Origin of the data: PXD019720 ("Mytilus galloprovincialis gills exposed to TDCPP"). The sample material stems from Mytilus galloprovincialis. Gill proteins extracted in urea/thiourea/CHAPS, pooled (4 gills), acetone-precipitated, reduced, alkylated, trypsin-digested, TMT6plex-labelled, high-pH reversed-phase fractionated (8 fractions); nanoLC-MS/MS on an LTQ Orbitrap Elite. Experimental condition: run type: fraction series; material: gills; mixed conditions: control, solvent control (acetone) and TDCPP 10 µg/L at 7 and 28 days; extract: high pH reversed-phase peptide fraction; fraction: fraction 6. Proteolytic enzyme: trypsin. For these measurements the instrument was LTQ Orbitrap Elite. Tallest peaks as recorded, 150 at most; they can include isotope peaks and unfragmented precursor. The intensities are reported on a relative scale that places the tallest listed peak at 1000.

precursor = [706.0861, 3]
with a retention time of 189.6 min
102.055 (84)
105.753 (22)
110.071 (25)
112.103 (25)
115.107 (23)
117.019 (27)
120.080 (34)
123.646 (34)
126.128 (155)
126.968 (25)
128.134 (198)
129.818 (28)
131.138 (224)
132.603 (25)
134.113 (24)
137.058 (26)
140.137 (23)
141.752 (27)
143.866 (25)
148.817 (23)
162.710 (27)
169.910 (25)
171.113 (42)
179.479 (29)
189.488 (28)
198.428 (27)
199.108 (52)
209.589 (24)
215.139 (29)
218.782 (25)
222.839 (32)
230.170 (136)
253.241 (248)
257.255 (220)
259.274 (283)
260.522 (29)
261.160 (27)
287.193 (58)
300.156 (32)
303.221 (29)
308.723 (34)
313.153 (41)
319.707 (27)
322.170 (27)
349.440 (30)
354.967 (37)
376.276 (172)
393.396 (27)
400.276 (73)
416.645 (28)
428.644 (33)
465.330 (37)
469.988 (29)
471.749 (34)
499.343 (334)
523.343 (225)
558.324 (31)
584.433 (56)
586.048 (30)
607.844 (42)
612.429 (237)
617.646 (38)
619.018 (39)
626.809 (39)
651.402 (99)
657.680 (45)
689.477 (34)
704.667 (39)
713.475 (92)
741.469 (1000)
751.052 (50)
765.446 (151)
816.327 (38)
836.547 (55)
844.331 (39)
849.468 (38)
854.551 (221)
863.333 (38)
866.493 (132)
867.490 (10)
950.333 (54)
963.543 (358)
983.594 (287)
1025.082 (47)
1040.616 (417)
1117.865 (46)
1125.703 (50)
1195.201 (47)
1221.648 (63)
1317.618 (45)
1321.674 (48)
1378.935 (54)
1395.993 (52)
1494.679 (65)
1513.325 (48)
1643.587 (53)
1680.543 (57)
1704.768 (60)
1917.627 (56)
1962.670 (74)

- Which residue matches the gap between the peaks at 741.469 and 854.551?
  Observed difference: 113.082. Matching residue: leucine or isoleucine (L/I). Residue mass: 113.084.

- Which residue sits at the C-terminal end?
  Lysine [K].

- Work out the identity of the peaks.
  376.276 (y1), 523.343 (y2), 651.402 (y3), 765.446 (y4), 866.493 (y5), 963.543 (y6), 287.193 (b1), 400.276 (b2), 499.343 (b3), 612.429 (b4), 741.469 (b5), 854.551 (b6), 983.594 (b7), 1040.616 (b8), 849.468 (y5-NH3), 558.324 (y8-H2O²⁺), 836.547 (b6-H2O), 584.433 (a4), 713.475 (a5), 171.113 (internal GL), 199.108 (internal PT), 300.156 (internal IEG), 313.153 (internal PTN), 102.055 (imm(E)), 120.080 (imm(F)), 230.170 (tag ion), 126.128 (tag reporter), 128.134 (tag reporter), 131.138 (tag reporter), 867.490 (y5+i)

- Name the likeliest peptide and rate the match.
  (+229.16)-GIVLEIEGLPTNQFK(+229.16) (confidence 99%)

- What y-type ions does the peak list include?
  y1, y2, y3, y4, y5 and y6.

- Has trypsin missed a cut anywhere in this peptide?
  No missed cleavages.